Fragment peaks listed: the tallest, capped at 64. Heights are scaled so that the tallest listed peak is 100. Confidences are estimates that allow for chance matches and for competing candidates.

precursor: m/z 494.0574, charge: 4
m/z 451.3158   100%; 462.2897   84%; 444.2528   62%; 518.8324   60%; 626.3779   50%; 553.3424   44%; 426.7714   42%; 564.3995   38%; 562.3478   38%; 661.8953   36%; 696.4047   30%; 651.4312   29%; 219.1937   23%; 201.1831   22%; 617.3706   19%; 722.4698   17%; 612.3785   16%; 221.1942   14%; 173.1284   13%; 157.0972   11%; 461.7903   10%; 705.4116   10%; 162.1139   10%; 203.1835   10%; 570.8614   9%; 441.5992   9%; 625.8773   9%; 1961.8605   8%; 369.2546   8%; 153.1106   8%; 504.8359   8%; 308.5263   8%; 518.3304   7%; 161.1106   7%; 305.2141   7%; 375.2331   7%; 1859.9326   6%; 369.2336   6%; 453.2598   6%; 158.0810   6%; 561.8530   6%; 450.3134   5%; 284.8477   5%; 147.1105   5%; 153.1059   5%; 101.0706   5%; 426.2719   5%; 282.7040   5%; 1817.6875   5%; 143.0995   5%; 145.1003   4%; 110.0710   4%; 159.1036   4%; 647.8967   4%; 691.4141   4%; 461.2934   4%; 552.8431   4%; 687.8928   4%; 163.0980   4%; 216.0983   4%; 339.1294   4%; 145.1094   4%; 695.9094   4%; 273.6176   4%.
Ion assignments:
- 451.3158: y_1 +K[+304.2054]
- 564.3995: y_2 +L
- 282.7040: y_2^2
- 651.4312: y_3 +S
- 722.4698: y_4 +A
- 369.2546: b_1^2 +[+304.2054]-K[+304.2054]
- 426.7714: b_2^2 +D
- 462.2897: b_3^2 +A
- 518.8324: b_4^2 +L
- 562.3478: b_5^2 +S
- 626.3779: b_6^2 +Q
- 661.8953: b_7^2 +A
- 705.4116: b_8^2 +S
- 553.3424: b_5-18^2
- 617.3706: b_6-18^2
- 696.4047: b_8-18^2
- 216.0983: int. SQ
- 101.0706: Imm-Q
- 305.2141: whole tag
Peptide candidates:
1) [+304.2054]-K[+304.2054]DALSQASLK[+304.2054], 99%
Theoretical neutral mass: 1972.2085 Da
Precursor mass error: -4.1 ppm
Residues whose order the peaks leave open: none

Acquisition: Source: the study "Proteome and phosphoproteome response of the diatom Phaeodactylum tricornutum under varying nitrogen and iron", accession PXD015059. The sample was prepared from Phaeodactylum tricornutum. Instrument: LTQ Orbitrap Velos.